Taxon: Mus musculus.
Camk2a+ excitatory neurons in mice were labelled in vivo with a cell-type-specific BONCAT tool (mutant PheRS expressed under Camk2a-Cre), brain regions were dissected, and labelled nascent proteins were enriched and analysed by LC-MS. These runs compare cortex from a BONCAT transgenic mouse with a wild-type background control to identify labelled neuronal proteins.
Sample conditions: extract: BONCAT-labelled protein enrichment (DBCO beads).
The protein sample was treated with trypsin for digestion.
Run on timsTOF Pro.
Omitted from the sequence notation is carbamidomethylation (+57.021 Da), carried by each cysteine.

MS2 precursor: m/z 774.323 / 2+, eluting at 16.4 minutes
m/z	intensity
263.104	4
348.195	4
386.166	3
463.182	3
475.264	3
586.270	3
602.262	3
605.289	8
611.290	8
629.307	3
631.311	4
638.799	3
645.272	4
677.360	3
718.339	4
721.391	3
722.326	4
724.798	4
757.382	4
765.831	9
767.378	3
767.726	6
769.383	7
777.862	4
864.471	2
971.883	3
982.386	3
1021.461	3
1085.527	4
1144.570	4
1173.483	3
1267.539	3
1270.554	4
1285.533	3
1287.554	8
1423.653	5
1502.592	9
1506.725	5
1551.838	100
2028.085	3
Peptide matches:
1) DFLSDM(ox)AM(ox)SEVDR (tentative, 60%)
Precursor neutral mass: 1546.631 Da
Assignments: 263.10 = b2, 348.20 = a3, 605.29 = y5, 1267.54 = y11-H2O, 1285.53 = y11